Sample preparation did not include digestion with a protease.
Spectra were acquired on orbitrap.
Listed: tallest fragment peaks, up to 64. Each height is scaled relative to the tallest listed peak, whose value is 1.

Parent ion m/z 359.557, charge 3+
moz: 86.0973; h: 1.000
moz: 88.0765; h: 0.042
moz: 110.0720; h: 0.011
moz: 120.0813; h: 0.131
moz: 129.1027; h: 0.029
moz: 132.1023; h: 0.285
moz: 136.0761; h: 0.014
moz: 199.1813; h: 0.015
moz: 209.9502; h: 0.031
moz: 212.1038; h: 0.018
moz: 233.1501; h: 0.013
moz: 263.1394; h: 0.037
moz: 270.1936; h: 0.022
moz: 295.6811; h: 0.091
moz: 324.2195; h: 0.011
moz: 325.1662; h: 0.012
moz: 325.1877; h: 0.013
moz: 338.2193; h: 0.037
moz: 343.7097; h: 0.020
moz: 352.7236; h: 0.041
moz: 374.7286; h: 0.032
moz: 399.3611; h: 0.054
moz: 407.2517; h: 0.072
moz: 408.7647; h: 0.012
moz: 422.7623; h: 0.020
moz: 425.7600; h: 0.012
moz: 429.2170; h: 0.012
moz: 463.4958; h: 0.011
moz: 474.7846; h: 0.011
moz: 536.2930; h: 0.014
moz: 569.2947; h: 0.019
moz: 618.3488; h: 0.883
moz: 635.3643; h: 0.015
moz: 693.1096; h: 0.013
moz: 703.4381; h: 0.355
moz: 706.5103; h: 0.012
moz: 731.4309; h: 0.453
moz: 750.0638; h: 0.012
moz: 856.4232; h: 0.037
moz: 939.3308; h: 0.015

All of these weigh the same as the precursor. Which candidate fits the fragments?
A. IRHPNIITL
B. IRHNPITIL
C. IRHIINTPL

Select A (IRHPNIITL).

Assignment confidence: firm, 99%
Marked peaks: y1 (132.1023) | y2 (233.1501) | b2 (270.1936) | b3 (407.2517) | b5 (618.3488) | b6 (731.4309) | b7^2+ (422.7623) | a6 (703.4381) | internal PN (212.1038) | internal PNI (325.1877) | Imm-L/I (86.0973) | Imm-H (110.0720)